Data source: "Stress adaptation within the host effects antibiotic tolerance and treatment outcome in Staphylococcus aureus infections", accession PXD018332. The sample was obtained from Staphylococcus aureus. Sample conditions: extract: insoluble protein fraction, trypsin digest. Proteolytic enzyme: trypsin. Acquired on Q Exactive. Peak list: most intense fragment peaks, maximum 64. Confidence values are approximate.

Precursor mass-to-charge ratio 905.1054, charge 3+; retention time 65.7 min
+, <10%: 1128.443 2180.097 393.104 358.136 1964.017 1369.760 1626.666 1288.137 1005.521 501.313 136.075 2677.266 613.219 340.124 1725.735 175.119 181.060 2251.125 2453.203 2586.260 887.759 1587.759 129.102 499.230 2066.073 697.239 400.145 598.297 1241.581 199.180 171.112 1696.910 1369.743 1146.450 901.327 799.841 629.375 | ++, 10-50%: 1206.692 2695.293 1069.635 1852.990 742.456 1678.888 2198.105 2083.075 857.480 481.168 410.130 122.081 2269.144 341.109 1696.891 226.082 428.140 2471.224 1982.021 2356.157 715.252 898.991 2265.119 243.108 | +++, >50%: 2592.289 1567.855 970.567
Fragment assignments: {"136.075": "imm(Y)", "175.119": "y1", "226.082": "b2-NH3", "243.108": "b2", "340.124": "b3-H2O", "341.109": "b3-NH3", "358.136": "b3", "428.140": "b4-NH3", "499.230": "internal PTYH", "501.313": "y4", "598.297": "internal PTYHV", "613.219": "b6-H2O", "629.375": "y5", "715.252": "b7-NH3", "742.456": "y6", "857.480": "y7", "970.567": "y8", "1069.635": "y9", "1128.443": "b11-H2O", "1146.450": "b11", "1206.692": "y10", "1369.760": "y11", "1567.855": "y13", "1626.666": "b15-H2O", "1678.888": "y14-H2O", "1696.910": "y14", "1725.735": "b16-H2O", "1852.990": "y16", "1964.017": "y17-H2O", "1982.021": "y17", "2083.075": "y18", "2180.097": "y19-H2O", "2198.105": "y19", "2251.125": "y20-H2O", "2269.144": "y20", "2356.157": "y21", "2453.203": "y22-H2O"}
Top candidate: QNDSADTEGVEPTYHVLDLQNVLR
Probability correct: 99%
Elemental formula: C115H181N33O43
Precursor mass error: -1.7 ppm
Measured neutral mass: 2712.294 Da
Order not shown by the fragments: Q1-N2, G9-V10, P12-T13, N21-L23